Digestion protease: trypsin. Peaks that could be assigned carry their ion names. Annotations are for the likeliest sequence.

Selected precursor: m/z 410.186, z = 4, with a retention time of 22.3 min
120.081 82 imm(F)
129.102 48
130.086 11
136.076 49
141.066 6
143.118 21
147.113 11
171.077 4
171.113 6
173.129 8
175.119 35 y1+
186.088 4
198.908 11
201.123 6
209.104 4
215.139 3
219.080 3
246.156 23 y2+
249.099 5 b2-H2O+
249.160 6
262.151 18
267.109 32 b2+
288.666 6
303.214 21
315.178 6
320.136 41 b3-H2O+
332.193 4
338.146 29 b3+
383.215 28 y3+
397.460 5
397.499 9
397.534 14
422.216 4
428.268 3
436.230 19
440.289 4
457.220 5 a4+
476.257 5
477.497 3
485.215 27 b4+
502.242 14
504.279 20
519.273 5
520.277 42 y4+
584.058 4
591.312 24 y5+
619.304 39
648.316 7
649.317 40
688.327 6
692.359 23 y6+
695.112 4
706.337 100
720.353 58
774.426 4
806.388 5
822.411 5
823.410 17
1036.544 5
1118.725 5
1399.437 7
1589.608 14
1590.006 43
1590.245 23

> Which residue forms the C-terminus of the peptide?
Arginine (R).

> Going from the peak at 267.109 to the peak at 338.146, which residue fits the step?
For a gap of 71.037, the match is alanine (A), with residue mass 71.037.

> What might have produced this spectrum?
- HEAFQSDMTAHHAR, confident

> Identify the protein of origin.
Putative alpha-actinin (G4VBW4), residues 436 to 449.